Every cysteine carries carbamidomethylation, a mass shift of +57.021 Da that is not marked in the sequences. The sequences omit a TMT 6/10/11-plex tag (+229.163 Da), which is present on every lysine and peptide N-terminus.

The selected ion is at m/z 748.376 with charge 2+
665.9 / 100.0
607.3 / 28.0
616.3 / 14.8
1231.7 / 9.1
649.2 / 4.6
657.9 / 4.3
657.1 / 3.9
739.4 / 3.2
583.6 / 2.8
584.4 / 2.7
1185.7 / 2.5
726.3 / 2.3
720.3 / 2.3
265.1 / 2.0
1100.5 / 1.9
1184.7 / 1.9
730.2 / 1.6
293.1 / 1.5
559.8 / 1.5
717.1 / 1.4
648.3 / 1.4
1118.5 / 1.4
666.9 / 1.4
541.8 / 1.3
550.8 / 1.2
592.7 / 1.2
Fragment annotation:
1231.7	b9
739.4	precursor-H2O++
265.1	y2
1100.5	b8-H2O
1118.5	b8
Best hit: NLNEDDTSLVF
Confidence in the match: 60%
Other possibilities: none

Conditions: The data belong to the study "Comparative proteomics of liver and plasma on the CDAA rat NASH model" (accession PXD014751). Species of origin: Rattus norvegicus. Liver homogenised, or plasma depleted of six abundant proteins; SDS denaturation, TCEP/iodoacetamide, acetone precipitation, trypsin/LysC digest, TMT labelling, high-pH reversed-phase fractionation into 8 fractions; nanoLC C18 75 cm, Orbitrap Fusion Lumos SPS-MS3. Sample conditions: strain: Han Wistar (RjHan:WI); time: 12 weeks on diet; diet: CDAA and CSAA animals mixed in one TMT plex. The proteins were cleaved with trypsin. The fragmentation method was CID, and the measurements were made on Orbitrap Fusion Lumos. The fragment scans are low resolution (about ±0.5 m/z).